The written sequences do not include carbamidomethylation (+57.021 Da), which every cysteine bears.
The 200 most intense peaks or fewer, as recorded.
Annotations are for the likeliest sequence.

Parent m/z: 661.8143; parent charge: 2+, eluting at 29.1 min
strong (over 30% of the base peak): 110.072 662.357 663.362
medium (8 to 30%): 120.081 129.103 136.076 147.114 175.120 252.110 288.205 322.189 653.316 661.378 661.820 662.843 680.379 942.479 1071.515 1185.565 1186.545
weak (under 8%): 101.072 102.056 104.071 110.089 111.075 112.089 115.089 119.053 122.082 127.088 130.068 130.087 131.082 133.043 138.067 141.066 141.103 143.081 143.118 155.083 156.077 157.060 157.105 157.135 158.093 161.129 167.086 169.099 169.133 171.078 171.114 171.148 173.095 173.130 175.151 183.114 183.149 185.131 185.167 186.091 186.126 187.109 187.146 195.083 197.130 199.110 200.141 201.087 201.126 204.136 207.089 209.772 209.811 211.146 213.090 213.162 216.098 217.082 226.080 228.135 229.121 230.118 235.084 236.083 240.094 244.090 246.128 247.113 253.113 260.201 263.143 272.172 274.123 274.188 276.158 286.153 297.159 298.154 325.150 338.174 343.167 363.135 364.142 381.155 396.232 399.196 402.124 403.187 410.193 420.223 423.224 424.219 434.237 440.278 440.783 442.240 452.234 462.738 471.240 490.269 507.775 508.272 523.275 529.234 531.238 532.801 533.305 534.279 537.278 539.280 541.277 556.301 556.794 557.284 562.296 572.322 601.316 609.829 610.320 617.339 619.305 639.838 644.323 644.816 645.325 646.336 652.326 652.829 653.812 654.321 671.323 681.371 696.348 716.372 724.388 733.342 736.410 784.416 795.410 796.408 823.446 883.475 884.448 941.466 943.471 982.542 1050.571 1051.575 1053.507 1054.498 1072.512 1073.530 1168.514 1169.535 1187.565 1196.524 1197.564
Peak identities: 175.120 -> y1 +R; 420.223 -> y4 +SGT; 533.305 -> y5 +I; 680.379 -> y6 +F; 795.410 -> y7 +D; 942.479 -> y8 +F; 1071.515 -> y9 +E; 1185.565 -> y10 +N; 252.110 -> b2 +HN; 381.155 -> b3 +E; 158.093 -> y1-NH3; 403.187 -> y4-NH3; 462.738 -> y8-H2O++; 1053.507 -> y9-H2O; 1168.514 -> y10-NH3; 235.084 -> b2-NH3; 102.056 -> immonium E; 110.072 -> immonium H; 112.089 -> immonium R-NH3; 120.081 -> immonium F; 111.075 -> immonium H iso1; 253.113 -> b2 iso1; 796.408 -> y7 iso1; 1072.512 -> y9 iso1
Rank 1: HNEFDFISGTR
Match confidence: confident
Monoisotopic mass: 1321.6051 Da | Intensity explained: 26% | Cleavages seen: 8 of 10

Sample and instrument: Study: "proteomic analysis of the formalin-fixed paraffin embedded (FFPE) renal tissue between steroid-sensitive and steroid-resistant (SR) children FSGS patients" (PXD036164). The sample material stems from Homo sapiens. Conditions of this sample: material: kidney biopsy, formalin-fixed paraffin-embedded; clinical group: focal segmental glomerulosclerosis (children). The protease used was trypsin. Tandem mass spectra were obtained on Q Exactive HF by means of HCD fragmentation.